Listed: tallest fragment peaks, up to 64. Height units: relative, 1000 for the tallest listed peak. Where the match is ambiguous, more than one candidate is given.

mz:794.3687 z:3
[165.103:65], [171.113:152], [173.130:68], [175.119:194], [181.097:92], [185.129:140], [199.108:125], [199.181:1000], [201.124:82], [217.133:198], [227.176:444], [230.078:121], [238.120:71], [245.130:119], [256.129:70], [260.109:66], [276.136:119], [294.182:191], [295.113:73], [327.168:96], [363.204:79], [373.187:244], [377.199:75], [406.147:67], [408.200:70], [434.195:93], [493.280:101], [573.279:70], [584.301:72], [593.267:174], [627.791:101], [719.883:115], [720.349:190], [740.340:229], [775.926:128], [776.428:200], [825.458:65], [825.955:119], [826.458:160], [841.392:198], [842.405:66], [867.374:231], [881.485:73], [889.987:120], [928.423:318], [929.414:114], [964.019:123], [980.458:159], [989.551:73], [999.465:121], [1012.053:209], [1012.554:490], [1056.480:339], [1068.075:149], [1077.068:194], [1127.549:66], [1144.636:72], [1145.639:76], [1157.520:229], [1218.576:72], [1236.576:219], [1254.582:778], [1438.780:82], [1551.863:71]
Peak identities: 175.119 [y1], 185.129 [b2], 238.120 [PTG-H2O internal], 256.129 [PTG internal], 327.168 [PTGA internal], 377.199 [y3], 573.279 [b5], 593.267 [y5], 627.791 [y12 2+], 720.349 [b6], 740.340 [y6], 841.392 [y7], 867.374 [b7], 928.423 [y8], 980.458 [b8], 999.465 [y9], 1056.480 [y10], 1127.549 [b9], 1157.520 [y11], 1236.576 [y12-H2O], 1254.582 [y12]
Ranking:
1. LAMQEFM[Oxidation]IFPTGASTFSEAMR 0.98
Modifications: oxidation on M7 | Formula: C105H161N25O32S3 | Precursor error: -2.5 ppm | Cleavages seen: 15 of 20 | Neutral mass: 2380.084 Da

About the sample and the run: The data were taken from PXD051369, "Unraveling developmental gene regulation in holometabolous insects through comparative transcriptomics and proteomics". Derived from Bombyx mori. Sample conditions: material: whole animal; time: egg, freshly laid (white); stage: egg. enzyme=trypsin. Peptides were fragmented with HCD and the spectra were recorded on Orbitrap Exploris 480.